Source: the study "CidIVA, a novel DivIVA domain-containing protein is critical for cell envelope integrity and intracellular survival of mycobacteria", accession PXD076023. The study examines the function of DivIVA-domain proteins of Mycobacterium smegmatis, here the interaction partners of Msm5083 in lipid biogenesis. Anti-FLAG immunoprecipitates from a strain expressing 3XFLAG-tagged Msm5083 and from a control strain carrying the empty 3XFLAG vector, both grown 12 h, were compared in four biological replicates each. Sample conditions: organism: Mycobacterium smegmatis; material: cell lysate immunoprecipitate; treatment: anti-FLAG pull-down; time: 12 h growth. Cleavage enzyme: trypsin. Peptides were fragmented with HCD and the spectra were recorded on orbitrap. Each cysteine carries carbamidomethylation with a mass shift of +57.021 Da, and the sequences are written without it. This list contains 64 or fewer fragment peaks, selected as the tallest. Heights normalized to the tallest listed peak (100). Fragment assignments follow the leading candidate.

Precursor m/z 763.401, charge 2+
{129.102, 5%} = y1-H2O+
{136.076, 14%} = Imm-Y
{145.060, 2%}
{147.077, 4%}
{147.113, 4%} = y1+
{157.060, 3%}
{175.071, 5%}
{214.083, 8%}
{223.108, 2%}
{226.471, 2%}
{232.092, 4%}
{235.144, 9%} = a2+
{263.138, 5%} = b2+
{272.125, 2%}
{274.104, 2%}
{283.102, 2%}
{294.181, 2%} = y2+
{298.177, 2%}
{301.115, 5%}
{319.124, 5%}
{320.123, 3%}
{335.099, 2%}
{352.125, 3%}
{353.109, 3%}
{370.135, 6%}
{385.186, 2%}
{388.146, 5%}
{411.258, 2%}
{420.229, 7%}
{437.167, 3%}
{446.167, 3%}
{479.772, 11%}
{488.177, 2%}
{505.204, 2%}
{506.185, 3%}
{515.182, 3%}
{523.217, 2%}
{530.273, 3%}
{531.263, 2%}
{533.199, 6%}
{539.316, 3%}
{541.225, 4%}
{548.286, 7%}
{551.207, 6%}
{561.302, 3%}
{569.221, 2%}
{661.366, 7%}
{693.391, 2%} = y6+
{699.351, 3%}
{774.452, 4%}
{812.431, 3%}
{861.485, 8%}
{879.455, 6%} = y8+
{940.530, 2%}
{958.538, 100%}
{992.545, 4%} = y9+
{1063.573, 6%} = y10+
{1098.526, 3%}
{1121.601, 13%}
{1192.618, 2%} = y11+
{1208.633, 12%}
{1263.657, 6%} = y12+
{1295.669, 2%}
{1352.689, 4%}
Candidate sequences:
  YVAEAIDAGTQIFK (very high, 99%)
Calculated monoisotopic mass: 1524.7824 Da
Explained intensity: 17%
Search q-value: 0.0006
Order not shown by the fragments: Y1-V2, D7-A8, G9-I12
Another precursor seems to contribute: SSGSSYPSLLQCLK, charge 2, m/z 763.88; its peaks: b2+ 175.071, b3+ 232.092, b4+ 319.124, y3+ 420.229, y4+ 548.286, b6+ 569.221, y5+ 661.366, y6+ 774.452, y7+ 861.485, y8+ 958.538, y9+ 1121.601, y10+ 1208.633, y11+ 1295.669, y12+ 1352.689